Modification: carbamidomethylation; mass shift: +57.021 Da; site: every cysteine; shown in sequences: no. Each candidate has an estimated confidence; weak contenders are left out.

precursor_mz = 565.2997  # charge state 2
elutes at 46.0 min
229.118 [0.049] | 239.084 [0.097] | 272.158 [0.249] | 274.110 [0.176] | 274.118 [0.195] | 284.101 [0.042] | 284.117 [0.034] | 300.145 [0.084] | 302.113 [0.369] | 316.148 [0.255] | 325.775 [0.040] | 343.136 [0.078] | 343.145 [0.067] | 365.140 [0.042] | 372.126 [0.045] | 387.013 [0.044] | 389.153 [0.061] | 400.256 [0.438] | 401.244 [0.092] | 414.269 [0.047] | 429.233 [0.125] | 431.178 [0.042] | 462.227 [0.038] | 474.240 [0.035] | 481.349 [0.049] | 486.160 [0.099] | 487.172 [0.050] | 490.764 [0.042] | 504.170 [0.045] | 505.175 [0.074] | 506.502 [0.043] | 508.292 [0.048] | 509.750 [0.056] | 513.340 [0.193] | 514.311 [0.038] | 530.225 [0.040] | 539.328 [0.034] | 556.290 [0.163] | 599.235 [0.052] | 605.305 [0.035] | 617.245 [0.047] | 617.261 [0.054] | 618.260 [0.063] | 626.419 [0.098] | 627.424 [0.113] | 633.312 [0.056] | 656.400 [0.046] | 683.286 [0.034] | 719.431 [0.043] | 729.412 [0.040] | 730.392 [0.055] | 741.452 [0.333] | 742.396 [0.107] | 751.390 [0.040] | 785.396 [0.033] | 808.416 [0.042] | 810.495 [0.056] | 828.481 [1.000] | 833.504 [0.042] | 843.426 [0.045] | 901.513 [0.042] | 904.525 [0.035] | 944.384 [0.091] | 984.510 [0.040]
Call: DWSDLIKPGV
Assignment confidence: high, 99%
Modified residues: none; Elemental formula: C52H80N12O16; Calculated mass: 1128.5815 Da; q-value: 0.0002; Protein match: ABC-type sulfate transport system, periplasmic component (CCNA_00288, A0A0H3C475); Taxon: Caulobacter vibrioides; Specificity: one end was not made by the enzyme; Residues the ladder does not order: D1-W2, P8-V10
Fragment matches: 272.158 is y3; 400.256 is y4; 513.340 is y5; 626.419 is y6; 741.452 is y7; 828.481 is y8; 302.113 is b2; 389.153 is b3; 504.170 is b4; 617.261 is b5; 284.101 is b2-H2O; 486.160 is b4-H2O; 599.235 is b5-H2O; 274.118 is a2; 556.290 is parent-H2O++; 229.118 is internal DL; 316.148 is internal SDL; 429.233 is internal SDLI

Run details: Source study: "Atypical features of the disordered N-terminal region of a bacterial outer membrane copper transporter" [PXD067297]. The sample is from Caulobacter vibrioides NA1000. Sample details: strain: NA1000; medium: PYE. Proteins were proteolysed with trypsin. Tandem mass spectra were obtained on timsTOF Pro.